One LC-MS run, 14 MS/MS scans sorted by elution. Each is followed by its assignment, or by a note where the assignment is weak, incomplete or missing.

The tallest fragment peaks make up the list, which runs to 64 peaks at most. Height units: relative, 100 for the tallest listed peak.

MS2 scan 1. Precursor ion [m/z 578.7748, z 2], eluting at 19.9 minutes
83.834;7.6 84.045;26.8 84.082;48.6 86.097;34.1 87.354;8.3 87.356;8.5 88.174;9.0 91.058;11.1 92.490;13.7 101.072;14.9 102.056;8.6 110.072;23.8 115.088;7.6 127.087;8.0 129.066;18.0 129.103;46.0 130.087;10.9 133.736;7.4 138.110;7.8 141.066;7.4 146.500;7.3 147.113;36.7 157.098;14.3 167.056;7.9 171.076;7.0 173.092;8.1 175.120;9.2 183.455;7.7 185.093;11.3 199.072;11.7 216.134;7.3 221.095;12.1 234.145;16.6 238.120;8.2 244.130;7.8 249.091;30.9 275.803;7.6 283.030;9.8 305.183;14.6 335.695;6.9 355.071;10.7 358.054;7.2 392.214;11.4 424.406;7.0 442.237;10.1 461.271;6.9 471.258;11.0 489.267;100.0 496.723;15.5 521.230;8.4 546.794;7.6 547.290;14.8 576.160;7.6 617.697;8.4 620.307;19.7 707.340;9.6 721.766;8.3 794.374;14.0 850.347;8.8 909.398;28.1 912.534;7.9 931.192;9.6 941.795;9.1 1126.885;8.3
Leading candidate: unknown
Part of the spectrum fits: M(+15.99)TDSSMPSASK/2 at m/z 579.24, with 147.113 is y1; 234.145 is y2; 249.091 is b2; 305.183 is y3; 392.214 is y4; 489.267 is y5; 620.307 is y6; 707.340 is y7; 794.374 is y8; 909.398 is y9

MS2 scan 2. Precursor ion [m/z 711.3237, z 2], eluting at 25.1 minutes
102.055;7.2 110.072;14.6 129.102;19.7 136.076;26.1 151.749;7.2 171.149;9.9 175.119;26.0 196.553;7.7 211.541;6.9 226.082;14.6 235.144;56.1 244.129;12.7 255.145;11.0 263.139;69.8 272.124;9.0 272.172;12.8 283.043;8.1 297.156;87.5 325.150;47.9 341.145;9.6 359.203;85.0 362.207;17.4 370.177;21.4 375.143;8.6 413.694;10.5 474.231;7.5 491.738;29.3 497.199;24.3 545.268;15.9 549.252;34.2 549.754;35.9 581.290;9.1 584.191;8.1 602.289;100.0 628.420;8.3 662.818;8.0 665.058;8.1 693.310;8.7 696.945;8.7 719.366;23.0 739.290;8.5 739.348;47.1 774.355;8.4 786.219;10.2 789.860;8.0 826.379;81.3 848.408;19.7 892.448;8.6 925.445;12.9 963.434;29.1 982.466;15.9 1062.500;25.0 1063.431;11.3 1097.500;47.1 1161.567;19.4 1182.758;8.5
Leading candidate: unassigned

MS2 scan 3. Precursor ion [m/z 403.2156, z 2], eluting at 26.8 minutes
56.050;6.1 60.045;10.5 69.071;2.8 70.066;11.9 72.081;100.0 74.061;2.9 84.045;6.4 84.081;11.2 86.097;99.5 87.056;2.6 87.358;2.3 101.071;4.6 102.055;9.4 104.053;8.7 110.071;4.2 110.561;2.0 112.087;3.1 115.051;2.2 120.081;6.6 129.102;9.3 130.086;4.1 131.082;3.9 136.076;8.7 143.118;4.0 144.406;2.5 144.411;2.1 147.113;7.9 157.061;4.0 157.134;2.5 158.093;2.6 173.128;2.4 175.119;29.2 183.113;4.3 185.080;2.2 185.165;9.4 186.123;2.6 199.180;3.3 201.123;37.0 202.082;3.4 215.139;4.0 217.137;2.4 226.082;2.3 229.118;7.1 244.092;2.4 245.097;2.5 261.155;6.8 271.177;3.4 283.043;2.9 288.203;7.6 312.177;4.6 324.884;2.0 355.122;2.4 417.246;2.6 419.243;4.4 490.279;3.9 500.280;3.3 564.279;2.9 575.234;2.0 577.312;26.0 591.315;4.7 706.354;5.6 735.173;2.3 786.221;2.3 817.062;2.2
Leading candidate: VESAMLR
How sure: probable, 95%
Share of listed intensity explained: 66%
Peak assignments: 60.045 is immonium S; 72.081 is immonium V; 84.045 is immonium E-H2O; 86.097 is immonium L/I; 102.055 is immonium E; 104.053 is immonium M; 112.087 is immonium R-NH3; 158.093 is y1-NH3; 175.119 is y1; 201.123 is a2; 229.118 is b2; 271.177 is y2-NH3; 288.203 is y2; 419.243 is y3; 490.279 is y4; 577.312 is y5; 706.354 is y6

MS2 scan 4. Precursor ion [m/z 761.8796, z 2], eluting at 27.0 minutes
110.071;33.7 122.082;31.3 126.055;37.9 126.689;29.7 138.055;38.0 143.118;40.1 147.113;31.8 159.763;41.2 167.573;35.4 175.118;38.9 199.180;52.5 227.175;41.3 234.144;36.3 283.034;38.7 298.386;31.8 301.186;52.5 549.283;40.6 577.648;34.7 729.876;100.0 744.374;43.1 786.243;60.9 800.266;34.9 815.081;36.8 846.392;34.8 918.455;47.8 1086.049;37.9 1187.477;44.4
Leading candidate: none found

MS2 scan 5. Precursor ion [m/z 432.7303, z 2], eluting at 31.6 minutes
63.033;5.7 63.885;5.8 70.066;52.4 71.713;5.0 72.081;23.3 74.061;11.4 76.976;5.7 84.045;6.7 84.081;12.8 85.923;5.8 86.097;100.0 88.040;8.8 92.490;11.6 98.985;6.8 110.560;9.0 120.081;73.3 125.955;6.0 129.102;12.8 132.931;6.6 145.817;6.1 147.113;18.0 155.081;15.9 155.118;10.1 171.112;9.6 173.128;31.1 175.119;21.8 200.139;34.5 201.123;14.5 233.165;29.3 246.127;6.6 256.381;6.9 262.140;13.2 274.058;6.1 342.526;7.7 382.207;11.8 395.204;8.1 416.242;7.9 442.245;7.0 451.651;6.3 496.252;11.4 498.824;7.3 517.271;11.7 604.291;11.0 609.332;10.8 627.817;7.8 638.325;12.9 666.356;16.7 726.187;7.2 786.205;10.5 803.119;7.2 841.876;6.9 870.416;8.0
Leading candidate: no confident match

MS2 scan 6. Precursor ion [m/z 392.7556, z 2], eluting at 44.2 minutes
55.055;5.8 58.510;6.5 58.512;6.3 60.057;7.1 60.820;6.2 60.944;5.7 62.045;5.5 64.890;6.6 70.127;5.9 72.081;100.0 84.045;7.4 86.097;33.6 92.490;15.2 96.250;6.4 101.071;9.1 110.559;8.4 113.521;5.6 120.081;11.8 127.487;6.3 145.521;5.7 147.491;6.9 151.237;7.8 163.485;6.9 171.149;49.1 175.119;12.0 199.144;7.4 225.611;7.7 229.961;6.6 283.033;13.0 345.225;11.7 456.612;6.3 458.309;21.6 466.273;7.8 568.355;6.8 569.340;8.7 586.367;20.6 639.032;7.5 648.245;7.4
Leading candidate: VVQIGLR
How sure: favoured, 65%
Next best: something unlisted, outside chance, 35%
Peak assignments: 72.081 is immonium V; 84.045 is immonium Q-NH3; 86.097 is immonium L/I; 101.071 is immonium Q; 171.149 is a2; 175.119 is y1; 199.144 is b2; 345.225 is y3; 458.309 is y4; 569.340 is y5-NH3; 586.367 is y5

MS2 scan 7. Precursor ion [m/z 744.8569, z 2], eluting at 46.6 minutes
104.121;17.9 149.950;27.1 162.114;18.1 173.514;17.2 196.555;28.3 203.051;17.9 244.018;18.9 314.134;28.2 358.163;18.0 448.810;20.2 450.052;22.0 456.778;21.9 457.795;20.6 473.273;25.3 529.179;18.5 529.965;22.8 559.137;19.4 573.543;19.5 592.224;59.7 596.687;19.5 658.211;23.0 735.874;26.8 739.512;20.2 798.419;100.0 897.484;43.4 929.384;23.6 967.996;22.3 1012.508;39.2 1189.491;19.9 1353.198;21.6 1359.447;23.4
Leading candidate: (+42.01)-M(+15.99)SSLDFANALFSK
How sure: uncertain, 60%
Next best: something unlisted, uncertain, 40%
Peak assignments: 592.224 is b5; 897.484 is y8; 1012.508 is y9

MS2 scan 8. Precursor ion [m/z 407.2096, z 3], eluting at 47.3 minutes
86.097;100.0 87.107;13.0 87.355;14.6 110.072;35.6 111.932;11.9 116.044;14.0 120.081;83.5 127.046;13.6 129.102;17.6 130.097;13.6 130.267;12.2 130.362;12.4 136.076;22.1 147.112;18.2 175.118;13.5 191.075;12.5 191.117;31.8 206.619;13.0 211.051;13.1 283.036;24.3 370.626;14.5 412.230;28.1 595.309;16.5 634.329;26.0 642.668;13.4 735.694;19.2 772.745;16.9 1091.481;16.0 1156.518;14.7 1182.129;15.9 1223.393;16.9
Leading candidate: none found

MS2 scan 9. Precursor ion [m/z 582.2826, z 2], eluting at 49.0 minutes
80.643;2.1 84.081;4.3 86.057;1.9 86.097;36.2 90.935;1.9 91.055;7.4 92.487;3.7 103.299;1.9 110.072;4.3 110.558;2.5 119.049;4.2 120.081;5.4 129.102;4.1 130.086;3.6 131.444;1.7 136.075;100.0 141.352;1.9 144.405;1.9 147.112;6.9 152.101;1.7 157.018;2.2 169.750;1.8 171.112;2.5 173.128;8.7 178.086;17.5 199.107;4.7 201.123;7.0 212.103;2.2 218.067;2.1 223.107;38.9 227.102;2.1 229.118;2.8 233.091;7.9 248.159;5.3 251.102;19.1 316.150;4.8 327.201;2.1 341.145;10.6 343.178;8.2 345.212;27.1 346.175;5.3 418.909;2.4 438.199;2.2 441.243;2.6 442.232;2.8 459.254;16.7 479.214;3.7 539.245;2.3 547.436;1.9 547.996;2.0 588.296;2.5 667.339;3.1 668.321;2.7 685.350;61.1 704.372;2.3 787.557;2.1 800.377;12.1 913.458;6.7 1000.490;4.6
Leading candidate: no confident match

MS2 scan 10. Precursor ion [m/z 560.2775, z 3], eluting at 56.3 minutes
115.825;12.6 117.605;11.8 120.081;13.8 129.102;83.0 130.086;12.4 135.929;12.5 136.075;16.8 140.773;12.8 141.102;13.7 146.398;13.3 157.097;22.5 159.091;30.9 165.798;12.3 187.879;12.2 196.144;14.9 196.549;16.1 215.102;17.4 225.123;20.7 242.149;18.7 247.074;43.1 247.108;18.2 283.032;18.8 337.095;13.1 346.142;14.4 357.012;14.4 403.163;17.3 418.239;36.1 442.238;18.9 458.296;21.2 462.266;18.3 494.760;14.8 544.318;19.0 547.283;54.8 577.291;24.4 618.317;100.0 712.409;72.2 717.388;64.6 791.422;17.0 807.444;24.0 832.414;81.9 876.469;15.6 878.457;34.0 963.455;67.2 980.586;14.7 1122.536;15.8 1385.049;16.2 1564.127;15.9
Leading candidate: no reliable match

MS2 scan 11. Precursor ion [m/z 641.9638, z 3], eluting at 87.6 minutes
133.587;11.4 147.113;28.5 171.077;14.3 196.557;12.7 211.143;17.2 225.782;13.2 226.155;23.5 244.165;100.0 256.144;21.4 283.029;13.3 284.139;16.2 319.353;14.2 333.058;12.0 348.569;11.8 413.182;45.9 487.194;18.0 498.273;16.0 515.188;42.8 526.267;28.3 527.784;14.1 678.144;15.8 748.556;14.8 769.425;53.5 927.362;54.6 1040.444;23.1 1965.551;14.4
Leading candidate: not identified

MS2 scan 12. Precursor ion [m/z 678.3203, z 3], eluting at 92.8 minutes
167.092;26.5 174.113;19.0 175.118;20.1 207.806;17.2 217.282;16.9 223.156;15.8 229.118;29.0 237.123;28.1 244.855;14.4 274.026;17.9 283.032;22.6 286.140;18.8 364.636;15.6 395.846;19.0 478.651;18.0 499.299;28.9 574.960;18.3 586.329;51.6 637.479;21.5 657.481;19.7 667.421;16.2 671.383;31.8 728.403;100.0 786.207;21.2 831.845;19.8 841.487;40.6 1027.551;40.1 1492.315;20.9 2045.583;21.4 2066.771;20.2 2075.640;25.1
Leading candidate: VELDNMAGDEMFYSKKR
How sure: uncertain, 60%
Next best: something unlisted, uncertain, 40%
Peak assignments: 175.118 is y1; 229.118 is b2
Likely also present: IDVGEIGPQALSR/2 at m/z 677.87, with 671.383 is y6; 728.403 is y7; 841.487 is y8; 1027.551 is y10

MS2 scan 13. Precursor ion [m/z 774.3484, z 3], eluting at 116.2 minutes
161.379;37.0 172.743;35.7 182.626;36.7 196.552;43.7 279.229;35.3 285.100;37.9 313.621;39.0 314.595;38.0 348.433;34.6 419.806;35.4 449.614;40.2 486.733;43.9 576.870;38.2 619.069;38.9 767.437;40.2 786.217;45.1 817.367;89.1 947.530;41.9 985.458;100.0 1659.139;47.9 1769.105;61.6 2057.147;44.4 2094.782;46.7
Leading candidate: no reliable match

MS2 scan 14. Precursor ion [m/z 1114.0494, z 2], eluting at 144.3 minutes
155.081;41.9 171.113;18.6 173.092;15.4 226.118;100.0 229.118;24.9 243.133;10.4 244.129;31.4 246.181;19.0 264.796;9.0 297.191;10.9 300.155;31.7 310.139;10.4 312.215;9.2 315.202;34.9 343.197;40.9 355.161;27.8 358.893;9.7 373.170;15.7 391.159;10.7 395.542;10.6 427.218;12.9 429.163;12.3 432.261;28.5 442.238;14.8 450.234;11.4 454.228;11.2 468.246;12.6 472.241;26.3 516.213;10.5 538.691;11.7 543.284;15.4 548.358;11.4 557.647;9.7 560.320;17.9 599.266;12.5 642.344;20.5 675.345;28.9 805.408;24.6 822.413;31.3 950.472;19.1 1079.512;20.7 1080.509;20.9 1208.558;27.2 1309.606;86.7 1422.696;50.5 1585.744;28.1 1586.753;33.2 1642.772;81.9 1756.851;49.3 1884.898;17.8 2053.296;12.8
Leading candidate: unassigned

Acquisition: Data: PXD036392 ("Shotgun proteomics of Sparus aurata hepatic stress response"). Sample organism: Sparus aurata. Conditions of this sample: material: liver; trial: hypoxia; time: 48 h. The digesting enzyme was trypsin. MS used: Q Exactive.